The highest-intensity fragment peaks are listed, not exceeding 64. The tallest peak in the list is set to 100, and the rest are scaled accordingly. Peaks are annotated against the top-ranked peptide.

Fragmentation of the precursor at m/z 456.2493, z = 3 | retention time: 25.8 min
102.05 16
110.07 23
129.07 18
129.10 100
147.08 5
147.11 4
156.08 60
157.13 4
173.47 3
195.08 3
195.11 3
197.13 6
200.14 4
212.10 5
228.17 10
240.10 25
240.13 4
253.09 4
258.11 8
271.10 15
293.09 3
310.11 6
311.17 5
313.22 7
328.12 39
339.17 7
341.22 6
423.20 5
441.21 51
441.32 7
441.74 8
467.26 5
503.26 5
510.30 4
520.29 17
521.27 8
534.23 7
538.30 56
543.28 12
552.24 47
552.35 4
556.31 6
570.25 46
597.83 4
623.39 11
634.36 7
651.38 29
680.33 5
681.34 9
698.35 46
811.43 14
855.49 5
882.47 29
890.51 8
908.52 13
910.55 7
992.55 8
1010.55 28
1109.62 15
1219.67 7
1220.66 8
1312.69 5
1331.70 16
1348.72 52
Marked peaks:
| m/z | ion |
|---|---|
| 156.08 | y1 +H |
| 271.10 | y2 +D |
| 328.12 | y3 +G |
| 441.21 | y4 +L |
| 570.25 | y5 +E |
| 698.35 | y6 +K |
| 811.43 | y7 +I |
| 882.47 | y8 +A |
| 441.74 | y8²⁺ |
| 1010.55 | y9 +K |
| 1109.62 | y10 +V |
| 258.11 | b2 +EQ |
| 556.31 | b5 +VKA |
| 253.09 | y2-H2O |
| 310.11 | y3-H2O |
| 423.20 | y4-H2O |
| 212.10 | y4-H2O²⁺ |
| 552.24 | y5-H2O |
| 680.33 | y6-H2O |
| 992.55 | y9-H2O |
| 1219.67 | y11-H2O |
| 1220.66 | y11-NH3 |
| 240.10 | b2-H2O |
| 339.17 | b3-H2O |
| 467.26 | b4-H2O |
| 538.30 | b5-H2O |
| 651.38 | b6-H2O |
| 908.52 | b8-H2O |
| 102.05 | a1 |
| 200.14 | internal KA |
| 228.17 | internal VK |
| 313.22 | internal KAI |
| 441.32 | internal KAIK |
| 110.07 | immonium H |
Shortlist:
- EQVKAIKELGDH: 99%
Modifications: none
Molecular formula: C59H99N17O20
Calculated monoisotopic mass: 1365.7252 Da
Intensity explained: 66%
Cleavages seen: 10 of 11
Protein's organism: Homo sapiens
Precursor neutral mass: 1365.726 Da
Order not shown by the fragments: E1-Q2

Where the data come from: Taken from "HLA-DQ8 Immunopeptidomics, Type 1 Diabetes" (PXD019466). The origin of the sample is Homo sapiens. Conditions of this sample: material: B lymphoblastoid cells (EBV-transformed), HLA-DQ8 immunopurified peptides; extract: anti-HLA-DQ immunoaffinity, acid elution. There was no protease digestion in this experiment. Analysis was carried out on Orbitrap Fusion.